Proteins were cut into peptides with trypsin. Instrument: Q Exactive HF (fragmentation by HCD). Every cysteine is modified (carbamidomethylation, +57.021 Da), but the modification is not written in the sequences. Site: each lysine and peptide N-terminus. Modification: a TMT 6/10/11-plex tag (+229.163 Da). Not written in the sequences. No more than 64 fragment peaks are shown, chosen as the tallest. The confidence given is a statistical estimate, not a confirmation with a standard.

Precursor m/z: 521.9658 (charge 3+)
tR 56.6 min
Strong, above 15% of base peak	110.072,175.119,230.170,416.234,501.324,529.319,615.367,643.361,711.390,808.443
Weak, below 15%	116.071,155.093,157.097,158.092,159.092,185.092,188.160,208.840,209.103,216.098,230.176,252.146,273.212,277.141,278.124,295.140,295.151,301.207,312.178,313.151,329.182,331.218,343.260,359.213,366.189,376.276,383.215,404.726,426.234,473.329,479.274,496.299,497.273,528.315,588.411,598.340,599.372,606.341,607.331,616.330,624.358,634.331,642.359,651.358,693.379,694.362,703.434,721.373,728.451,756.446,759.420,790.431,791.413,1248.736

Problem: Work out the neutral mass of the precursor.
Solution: Taking the proton mass 1.00728 off the m/z and then multiplying by 3 gives 1562.876 Da.

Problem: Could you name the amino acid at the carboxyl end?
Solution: It is arginine (R).

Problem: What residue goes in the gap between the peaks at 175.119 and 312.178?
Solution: The step is 137.059; histidine (H) has residue mass 137.059 and matches it.

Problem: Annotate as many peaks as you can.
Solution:
175.119 y1 +R
312.178 y2 +H
383.215 y3 +A
496.299 y4 +L
624.358 y5 +Q
711.390 y6 +S
808.443 y7 +P
404.726 y7++
359.213 b1 +E
416.234 b2 +G
529.319 b3 +L
643.361 b4 +N
756.446 b5 +L
158.092 y1-NH3
295.151 y2-NH3
366.189 y3-NH3
479.274 y4-NH3
607.331 y5-NH3
693.379 y6-H2O
694.362 y6-NH3
790.431 y7-H2O
791.413 y7-NH3
331.218 a1
501.324 a3
615.367 a4
728.451 a5
157.097 int. PS-CO
185.092 int. PS
209.103 int. AH
216.098 int. SQ
295.140 int. PSQ-H2O
313.151 int. PSQ
329.182 int. SQL
426.234 int. LPSQ
497.273 int. PSQLA
634.331 int. PSQLAH
110.072 immonium H
230.170 whole tag

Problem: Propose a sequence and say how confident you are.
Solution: EGLNLPSQLAHR, 0.99

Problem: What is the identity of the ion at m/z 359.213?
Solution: Assignment for m/z 359.213: b1, i.e. the first residue (E), charge 1+.

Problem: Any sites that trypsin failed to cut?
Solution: No site was missed.